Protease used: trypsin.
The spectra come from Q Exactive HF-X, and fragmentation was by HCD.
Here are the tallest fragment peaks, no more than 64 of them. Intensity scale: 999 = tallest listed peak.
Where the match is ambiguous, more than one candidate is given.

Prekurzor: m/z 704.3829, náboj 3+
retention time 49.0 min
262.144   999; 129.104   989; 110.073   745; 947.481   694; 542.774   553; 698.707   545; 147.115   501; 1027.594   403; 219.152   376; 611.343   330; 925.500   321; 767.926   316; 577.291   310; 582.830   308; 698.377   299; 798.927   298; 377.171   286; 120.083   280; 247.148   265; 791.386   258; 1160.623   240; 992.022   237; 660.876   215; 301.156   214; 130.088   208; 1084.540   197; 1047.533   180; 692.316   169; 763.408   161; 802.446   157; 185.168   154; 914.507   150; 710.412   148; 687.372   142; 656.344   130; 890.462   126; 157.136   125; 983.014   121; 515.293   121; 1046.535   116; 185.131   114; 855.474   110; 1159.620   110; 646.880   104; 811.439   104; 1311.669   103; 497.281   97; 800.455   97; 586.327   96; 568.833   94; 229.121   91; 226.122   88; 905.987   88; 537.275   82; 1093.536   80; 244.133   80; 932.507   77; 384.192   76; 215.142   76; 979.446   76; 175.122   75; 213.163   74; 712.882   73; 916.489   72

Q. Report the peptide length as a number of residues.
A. Number of residues: 21.

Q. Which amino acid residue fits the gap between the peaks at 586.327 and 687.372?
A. Measured gap 101.045 versus residue mass 101.048: a match to threonine (T).

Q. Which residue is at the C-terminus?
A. K (lysine).

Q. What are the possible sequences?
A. {"KGDTIATIGGLHGVVDSIDDK": "99%"}

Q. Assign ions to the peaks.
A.
| m/z | ion |
|---|---|
| 147.115 | y1 |
| 262.144 | y2 |
| 377.171 | y3 |
| 577.291 | y5 |
| 692.316 | y6 |
| 791.386 | y7 |
| 890.462 | y8 |
| 947.481 | y9 |
| 1084.540 | y10 |
| 542.774 | y10²⁺ |
| 1311.669 | y13 |
| 656.344 | y13²⁺ |
| 712.882 | y14²⁺ |
| 763.408 | y15²⁺ |
| 798.927 | y16²⁺ |
| 855.474 | y17²⁺ |
| 905.987 | y18²⁺ |
| 992.022 | y20²⁺ |
| 301.156 | b3 |
| 515.293 | b5 |
| 586.327 | b6 |
| 687.372 | b7 |
| 800.455 | b8 |
| 914.507 | b10 |
| 1027.594 | b11 |
| 582.830 | b12²⁺ |
| 611.343 | b13²⁺ |
| 660.876 | b14²⁺ |
| 710.412 | b15²⁺ |
| 767.926 | b16²⁺ |
| 811.439 | b17²⁺ |
| 925.500 | b19²⁺ |
| 983.014 | b20²⁺ |
| 129.104 | y1-H2O |
| 130.088 | y1-NH3 |
| 244.133 | y2-H2O |
| 384.192 | b4-H2O |
| 497.281 | b5-H2O |
| 916.489 | b19-H2O²⁺ |
| 698.377 | precursor-H2O³⁺ |
| 698.707 | precursor-NH3³⁺ |
| 157.136 | internal IA-CO |
| 185.131 | internal IA |
| 215.142 | internal TI |
| 229.121 | internal ID |
| 110.073 | H immonium |